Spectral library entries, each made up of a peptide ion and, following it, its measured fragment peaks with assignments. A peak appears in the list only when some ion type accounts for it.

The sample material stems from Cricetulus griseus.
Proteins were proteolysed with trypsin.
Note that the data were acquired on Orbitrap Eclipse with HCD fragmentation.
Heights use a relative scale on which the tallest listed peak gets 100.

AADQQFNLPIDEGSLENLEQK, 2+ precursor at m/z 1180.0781
216.098 6 internal DQ-CO
240.098 17 b3-H2O
244.093 23 internal DQ
257.125 12 internal QQ
257.161 6 y2-H2O
258.108 16 b3
258.145 10 y2-NH3
275.172 9 y2
315.131 5 internal ADQ
357.179 10 internal LEN
368.158 8 b4-H2O
372.151 8 internal DQQ
386.168 13 b4
386.204 6 y3-H2O
404.216 5 y3
514.227 14 b5
631.341 20 y5
661.297 10 b6
758.314 12 b7-NH3
760.384 8 y6
775.338 12 b7
870.410 5 b8-H2O
871.403 10 b8-NH3
873.469 8 y7
888.424 26 b8
960.494 8 y8
1017.521 16 y9
1146.560 15 y10
1261.592 11 y11
1374.661 9 y12
1453.718 7 y13-H2O
1454.709 16 y13-NH3
1471.728 100 y13
1486.679 6 b14
1584.805 12 y14
1698.853 8 y15
1699.862 11 y15 M+1
1845.908 8 y16
Confidence in the match: 0.99

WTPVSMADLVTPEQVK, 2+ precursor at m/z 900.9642
147.113 26 y1
159.092 23 W immonium
260.139 19 a2
284.161 37 internal PVS
288.135 21 b2
600.336 92 y5
601.267 21 internal PVSMAD
701.384 74 y6
757.402 100 y14 2+
800.452 41 y7
913.537 38 y8
1028.564 42 y9
1099.600 64 y10
1230.636 35 y11
1317.672 100 y12
1513.793 68 y14
Confidence in the match: 0.99